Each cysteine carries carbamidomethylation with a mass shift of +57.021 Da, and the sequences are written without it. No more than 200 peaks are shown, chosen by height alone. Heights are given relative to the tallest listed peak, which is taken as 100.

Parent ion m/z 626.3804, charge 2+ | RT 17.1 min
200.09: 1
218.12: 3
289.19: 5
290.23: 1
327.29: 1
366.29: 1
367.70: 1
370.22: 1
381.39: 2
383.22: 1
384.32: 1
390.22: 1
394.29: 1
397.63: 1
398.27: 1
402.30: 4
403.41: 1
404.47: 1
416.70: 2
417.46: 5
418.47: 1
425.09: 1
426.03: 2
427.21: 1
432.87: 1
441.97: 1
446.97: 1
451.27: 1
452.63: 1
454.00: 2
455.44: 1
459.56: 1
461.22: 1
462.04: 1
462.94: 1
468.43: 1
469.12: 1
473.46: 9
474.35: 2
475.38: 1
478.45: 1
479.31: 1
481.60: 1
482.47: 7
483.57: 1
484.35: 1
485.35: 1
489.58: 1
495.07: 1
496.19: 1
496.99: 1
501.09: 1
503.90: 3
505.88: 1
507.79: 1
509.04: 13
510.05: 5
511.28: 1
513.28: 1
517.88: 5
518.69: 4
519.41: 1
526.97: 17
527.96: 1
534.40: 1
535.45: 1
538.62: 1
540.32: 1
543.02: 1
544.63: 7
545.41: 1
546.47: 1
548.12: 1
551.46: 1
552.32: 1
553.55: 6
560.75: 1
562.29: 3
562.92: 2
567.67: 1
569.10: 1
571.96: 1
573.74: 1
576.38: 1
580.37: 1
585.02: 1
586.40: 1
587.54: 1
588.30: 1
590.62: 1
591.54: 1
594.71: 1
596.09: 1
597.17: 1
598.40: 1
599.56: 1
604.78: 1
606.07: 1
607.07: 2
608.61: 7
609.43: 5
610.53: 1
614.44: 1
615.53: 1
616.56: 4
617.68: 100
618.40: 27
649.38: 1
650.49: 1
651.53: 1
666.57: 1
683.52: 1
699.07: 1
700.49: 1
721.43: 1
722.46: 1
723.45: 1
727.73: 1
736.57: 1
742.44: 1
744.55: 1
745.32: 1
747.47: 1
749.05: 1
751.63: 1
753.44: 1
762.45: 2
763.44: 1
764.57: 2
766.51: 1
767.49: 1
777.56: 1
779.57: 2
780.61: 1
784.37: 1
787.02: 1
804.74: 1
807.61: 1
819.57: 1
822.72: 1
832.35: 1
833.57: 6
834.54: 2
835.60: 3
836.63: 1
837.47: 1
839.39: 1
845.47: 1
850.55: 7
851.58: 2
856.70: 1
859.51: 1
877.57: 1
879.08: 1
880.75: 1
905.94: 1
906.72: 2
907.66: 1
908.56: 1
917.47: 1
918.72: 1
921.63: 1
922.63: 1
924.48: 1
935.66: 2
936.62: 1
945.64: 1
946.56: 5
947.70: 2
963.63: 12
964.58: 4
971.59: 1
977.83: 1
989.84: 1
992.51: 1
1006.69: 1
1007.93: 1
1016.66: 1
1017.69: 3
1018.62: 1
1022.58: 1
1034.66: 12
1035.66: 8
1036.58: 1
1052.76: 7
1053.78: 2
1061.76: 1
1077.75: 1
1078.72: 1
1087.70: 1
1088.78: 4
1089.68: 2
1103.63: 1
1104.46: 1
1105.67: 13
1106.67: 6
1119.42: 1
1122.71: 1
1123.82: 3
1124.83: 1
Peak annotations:
y2	218.12
y3	289.19
y4	402.30
y4+i	403.41
y5	473.46
y5+i	474.35
b10-18(2+)	509.04
y10(2+)	526.97
precursor-18(2+)	617.68
b7	779.57
b8-17	833.57
b8-17+i	834.54
b8	850.55
b8+i	851.58
b9-17	946.56
b9-17+i	947.70
b9	963.63
b9+i	964.58
b10-17	1017.69
b10-17+i	1018.62
b10	1034.66
y10	1052.76
y10+i	1053.78
b11-17	1088.78
b11-17+i	1089.68
b11	1105.67
y11	1123.82
y11+i	1124.83
Putative peptide: QAPVRNLALAAK, 0.99
Chemical formula: C55H98N18O15
Cleavages seen: 7 of 11
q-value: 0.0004
From protein: Large ribosomal subunit protein uL10 (rplJ, P42923)
Protein positions: 144-155
Termini: one end was not made by the enzyme
Residues whose order the peaks leave open: P3-L7

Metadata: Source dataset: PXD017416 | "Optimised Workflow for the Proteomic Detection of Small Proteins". In terms of species, the sample is from Bacillus subtilis subsp. subtilis str. 168. The sample: strain: 168 trp+; material: cells (intracellular proteins); extract: Lys-C digest; method: LTQ Orbitrap Elite, CID. Dissociation method: CID. Expect fragment mass errors of up to 0.5 m/z.